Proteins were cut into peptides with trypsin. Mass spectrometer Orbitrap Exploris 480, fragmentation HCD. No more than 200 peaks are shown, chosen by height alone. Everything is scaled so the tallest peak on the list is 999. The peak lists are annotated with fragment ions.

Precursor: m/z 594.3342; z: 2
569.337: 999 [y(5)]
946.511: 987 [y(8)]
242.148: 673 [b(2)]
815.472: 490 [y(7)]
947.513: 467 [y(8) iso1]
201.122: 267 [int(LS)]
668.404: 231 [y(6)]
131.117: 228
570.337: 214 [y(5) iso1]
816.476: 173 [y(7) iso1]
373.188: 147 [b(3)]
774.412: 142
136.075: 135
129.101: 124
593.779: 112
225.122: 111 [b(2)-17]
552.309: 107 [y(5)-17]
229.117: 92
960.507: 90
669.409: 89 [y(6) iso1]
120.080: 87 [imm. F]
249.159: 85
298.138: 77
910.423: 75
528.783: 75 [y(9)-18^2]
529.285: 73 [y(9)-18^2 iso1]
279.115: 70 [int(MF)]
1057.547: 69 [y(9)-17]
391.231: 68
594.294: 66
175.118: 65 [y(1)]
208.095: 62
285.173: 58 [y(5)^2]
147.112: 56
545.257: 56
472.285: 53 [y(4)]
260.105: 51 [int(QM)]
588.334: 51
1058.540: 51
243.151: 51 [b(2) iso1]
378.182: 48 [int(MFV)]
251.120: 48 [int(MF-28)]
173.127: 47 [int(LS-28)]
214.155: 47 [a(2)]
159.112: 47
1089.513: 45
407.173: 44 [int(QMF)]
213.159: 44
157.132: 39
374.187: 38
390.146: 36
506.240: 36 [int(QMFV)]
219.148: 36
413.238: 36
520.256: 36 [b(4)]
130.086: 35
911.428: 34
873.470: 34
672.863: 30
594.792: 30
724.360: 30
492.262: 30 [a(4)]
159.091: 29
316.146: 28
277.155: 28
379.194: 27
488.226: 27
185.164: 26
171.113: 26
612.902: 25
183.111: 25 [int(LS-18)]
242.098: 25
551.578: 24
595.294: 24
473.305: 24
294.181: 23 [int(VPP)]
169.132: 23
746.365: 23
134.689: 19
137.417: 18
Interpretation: IQMFVPPLSR (prob. 99%)
PTMs: none
Formula: C55H90N14O13S
Monoisotopic mass: 1186.6533 Da
Share of listed intensity explained: 71%
Cleavages seen: 6 of 9
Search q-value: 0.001
Measured neutral mass: 1186.654 Da
Residues whose order the peaks leave open: I1-Q2, P7-S9
Probable second peptide in the scan: DISVWDAAIAK [z=2] - 147.11 [y(1)] | 229.12 [b(2)] | 316.15 [b(3)] | 473.31 [y(5)] | 588.33 [y(6)] | 774.41 [y(7)] | 960.51 [y(9)]